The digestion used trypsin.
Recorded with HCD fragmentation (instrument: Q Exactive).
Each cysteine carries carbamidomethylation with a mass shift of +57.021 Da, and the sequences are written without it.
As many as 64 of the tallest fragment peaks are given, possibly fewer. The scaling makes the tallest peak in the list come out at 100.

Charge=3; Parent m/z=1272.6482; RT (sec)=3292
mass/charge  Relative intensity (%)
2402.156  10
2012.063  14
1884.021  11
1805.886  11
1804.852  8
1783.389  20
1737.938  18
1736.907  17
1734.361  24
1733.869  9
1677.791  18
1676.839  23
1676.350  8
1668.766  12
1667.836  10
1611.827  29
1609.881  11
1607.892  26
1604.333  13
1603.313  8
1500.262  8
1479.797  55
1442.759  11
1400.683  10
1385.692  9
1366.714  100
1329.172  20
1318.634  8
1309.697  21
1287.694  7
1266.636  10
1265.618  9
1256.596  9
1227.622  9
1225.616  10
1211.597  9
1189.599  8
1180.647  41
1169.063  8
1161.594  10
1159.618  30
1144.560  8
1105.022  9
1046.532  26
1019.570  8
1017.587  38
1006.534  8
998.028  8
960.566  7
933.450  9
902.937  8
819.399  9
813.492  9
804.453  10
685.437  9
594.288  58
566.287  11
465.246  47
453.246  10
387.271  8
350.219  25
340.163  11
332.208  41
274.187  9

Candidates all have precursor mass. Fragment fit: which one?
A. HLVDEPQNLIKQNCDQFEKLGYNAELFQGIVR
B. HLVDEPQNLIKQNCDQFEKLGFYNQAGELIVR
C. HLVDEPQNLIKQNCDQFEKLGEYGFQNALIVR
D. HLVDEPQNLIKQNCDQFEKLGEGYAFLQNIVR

Pick C, HLVDEPQNLIKQNCDQFEKLGEYGFQNALIVR.

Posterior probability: 99%
Fragment annotation:
  274.187 y2
  387.271 y3
  685.437 y6
  813.492 y7
  960.566 y8
  1017.587 y9
  1180.647 y10
  1309.697 y11
  1366.714 y12
  1479.797 y13
  1607.892 y14
  804.453 y14++
  1736.907 y15
  1884.021 y16
  2012.063 y17
  1006.534 y17++
  1329.172 y22++
  1385.692 y23++
  1611.827 y27++
  1676.350 y28++
  1733.869 y29++
  1783.389 y30++
  350.219 b3
  465.246 b4
  594.288 b5
  819.399 b7
  933.450 b8
  1046.532 b9
  1159.618 b10
  1287.694 b11
  1804.852 b15
  902.937 b15++
  1105.022 b18++
  1169.063 b19++
  1225.616 b20++
  1318.634 b22++
  998.028 y17-NH3++
  1256.596 y21-NH3++
  1603.313 y27-NH3++
  1667.836 y28-NH3++
  332.208 b3-H2O
  1266.636 parent-H2O+++
  340.163 PQN internal
  453.246 PQNL internal
  1676.839 y28++ iso1
  1734.361 y29++ iso1